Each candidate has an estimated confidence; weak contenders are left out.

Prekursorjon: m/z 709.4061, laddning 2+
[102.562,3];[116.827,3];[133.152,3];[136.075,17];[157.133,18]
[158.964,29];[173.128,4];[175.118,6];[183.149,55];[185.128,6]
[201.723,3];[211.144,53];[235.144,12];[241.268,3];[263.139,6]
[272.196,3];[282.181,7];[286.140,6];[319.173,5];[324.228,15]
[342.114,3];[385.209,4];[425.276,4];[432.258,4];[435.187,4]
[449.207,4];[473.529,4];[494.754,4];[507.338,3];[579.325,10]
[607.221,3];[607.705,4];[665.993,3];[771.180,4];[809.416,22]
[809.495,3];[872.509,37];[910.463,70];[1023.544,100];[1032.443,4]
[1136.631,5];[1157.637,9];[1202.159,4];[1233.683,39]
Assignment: AIPIITTEFLSGR - confident
Elemental formula: C65H108N16O19 | Theoretical neutral mass: 1416.7977 Da | Precursor mass error: -0.0 ppm | Cleavages seen: 9 of 12 | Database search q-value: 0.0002 | Protein's organism: Candidatus Nitrosocaldus | Order not fixed by the main ion series: A1-I2, T7-E8, S11-G12
Peak assignments:
a2 157.133
y1 175.118
int(IP-28) 183.149
b2 185.128
int(IP) 211.144
b3 282.181
y3 319.173
int(IPI) 324.228
int(PIIT) 425.276
y4 432.258
y5 579.325
y7 809.416
y8 910.463
y9 1023.544
y10 1136.631
y11 1233.683

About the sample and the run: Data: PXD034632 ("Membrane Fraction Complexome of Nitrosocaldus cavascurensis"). Organism(s): Candidatus Nitrosocaldus cavascurensis. Enzymatic digestion was performed using trypsin. Tandem mass spectra were obtained on Q Exactive HF. The software merged each recognised isotope cluster into one peak at charge 1.